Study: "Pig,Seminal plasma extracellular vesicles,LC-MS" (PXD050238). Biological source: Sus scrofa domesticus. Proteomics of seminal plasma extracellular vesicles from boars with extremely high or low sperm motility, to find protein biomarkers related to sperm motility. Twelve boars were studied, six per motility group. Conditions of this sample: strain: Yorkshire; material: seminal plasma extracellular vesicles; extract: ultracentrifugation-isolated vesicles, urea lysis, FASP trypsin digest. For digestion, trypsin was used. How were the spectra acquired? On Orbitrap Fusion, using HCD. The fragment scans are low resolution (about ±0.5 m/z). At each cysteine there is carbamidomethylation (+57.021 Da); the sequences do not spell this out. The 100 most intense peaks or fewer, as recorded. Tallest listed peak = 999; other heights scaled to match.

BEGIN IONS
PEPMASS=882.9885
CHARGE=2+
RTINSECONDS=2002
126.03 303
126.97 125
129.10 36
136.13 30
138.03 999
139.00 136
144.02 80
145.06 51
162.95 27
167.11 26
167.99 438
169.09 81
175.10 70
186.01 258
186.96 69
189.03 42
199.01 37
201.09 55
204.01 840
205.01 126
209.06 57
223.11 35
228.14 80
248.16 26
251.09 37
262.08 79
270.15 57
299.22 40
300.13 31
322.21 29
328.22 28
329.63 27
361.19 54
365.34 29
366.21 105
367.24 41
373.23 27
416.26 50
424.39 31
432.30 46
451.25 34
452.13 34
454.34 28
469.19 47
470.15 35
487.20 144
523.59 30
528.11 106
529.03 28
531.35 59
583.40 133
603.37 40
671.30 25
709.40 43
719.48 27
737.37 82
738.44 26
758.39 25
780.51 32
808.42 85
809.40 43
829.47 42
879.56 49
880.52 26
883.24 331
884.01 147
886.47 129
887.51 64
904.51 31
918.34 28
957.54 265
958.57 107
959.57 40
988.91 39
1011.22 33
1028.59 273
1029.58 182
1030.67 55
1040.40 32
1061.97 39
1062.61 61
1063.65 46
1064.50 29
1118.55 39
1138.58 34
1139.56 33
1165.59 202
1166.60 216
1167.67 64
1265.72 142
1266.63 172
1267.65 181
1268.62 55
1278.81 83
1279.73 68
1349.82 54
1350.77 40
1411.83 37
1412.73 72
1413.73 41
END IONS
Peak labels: 175.10 = y1; 189.03 = b2; 262.08 = y2; 270.15 = b3-H2O; 361.19 = y3; 416.26 = b4; 432.30 = y4; 469.19 = b5-H2O; 487.20 = b5; 531.35 = y5; 583.40 = y12++ or b6-NH3; 709.40 = a7; 719.48 = b7-H2O; 737.37 = b7; 738.44 = b7 isotope; 758.39 = y7; 808.42 = b8; 809.40 = b8 isotope; 829.47 = y8; 879.56 = b9; 880.52 = b9 isotope; 886.47 = y9; 887.51 = y9 isotope; 957.54 = y10; 958.57 = y10 isotope; 1028.59 = y11; 1029.58 = y11 isotope; 1118.55 = b12-NH3; 1165.59 = y12; 1278.81 = y13; 1279.73 = y13 isotope; 1349.82 = y14; 1350.77 = y14 isotope
Sequence: STVQALHAAGAQVVAVSR, probability 99%
Calculated monoisotopic mass: 1763.9642 Da
Bonds covered: 14 of 17
Order taken from the database: S1-T2, V3-Q4, Q12-V13